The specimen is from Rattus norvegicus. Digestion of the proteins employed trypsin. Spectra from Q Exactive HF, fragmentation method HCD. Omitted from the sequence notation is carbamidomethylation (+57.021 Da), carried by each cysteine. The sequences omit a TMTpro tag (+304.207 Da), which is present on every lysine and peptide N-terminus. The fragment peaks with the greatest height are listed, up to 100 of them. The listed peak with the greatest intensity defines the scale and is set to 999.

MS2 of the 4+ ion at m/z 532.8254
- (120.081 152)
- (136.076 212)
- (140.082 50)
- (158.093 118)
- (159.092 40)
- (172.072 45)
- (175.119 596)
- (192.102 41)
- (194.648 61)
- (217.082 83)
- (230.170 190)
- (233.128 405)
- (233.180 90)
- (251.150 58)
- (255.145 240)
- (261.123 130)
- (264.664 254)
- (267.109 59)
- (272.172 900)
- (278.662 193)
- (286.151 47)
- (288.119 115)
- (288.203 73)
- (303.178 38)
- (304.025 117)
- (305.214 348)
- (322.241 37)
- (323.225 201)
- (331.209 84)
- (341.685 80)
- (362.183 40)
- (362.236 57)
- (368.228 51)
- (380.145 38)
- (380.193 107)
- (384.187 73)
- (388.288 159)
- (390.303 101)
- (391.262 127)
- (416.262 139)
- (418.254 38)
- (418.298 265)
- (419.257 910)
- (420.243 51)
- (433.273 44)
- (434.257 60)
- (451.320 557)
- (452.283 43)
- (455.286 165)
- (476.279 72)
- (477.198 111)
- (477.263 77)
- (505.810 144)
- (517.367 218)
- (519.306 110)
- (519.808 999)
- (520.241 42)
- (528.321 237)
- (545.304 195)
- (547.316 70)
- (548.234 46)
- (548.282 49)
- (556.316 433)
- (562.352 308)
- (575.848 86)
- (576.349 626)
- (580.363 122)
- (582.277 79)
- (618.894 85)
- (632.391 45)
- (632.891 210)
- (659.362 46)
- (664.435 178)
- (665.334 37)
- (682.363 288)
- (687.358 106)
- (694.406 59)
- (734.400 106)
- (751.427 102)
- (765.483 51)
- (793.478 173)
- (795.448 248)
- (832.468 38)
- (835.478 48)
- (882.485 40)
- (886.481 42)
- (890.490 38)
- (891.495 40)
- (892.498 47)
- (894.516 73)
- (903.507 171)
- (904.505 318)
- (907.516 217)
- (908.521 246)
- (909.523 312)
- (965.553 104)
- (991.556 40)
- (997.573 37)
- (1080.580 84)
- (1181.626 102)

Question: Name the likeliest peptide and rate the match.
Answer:
1) GDKELLIGNEK (0.99)

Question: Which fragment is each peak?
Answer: 305.214 = tag ion | 362.236 = b1 | 451.320 = y1 | 455.286 = b3^2 | 477.263 = b2 | 519.808 = b4^2 | 528.321 = prec-18^4 | 562.352 = y2-18 | 576.349 = b5^2 | 580.363 = y2 | 632.891 = b6^2 | 694.406 = y3 | 734.400 = y4-17 | 751.427 = y4

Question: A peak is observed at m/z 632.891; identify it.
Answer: The signal at m/z 632.891 is annotated b6^2: the first 6 residues (GDKELL), charge 2+.

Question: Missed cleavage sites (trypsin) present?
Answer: Missed cleavages: 1; C-terminal to K3.